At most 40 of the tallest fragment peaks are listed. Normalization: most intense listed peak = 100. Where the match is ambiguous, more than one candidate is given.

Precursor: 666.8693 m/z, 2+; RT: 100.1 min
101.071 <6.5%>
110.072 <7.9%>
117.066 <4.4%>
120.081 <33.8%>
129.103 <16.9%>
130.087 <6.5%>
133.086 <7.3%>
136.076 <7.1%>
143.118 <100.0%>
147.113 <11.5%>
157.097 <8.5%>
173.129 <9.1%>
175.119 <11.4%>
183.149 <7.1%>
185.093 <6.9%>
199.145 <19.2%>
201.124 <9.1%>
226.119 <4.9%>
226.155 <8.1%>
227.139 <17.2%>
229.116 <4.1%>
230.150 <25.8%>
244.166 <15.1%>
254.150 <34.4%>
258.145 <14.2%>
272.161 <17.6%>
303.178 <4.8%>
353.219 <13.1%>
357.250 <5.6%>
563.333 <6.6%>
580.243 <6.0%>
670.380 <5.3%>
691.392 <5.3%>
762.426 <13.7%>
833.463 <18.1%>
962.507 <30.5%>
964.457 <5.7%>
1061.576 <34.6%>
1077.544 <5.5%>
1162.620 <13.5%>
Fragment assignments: 175.12 y1 | 303.18 y2 | 563.33 y4 | 691.39 y5 | 762.43 y6 | 833.46 y7 | 962.51 y8 | 1061.58 y9 | 1162.62 y10 | 272.16 b2 | 254.15 b2-18 | 353.22 b3-18 | 143.12 a1 | 244.17 a2 | 173.13 int(TV-28) | 201.12 int(TV) | 229.12 int(VE) | 101.07 imm Q | 120.08 imm F
Possible identities:
  (+57.02)-LTVEAAQFIQR [85%]
Share of listed intensity explained: 65%
Bonds covered: 9 of 10
Protein match: Steryl-sulfatase (STS, P08842)
Precursor neutral mass: 1331.724 Da
Residues the ladder does not order: F8-I9

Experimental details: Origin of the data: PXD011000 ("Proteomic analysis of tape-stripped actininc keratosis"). The biological material was derived from Homo sapiens. Experimental condition: material: skin stratum corneum (tape strip); clinical group: actinic keratosis lesion. The proteins had been digested by trypsin. Instrument: Q Exactive, HCD.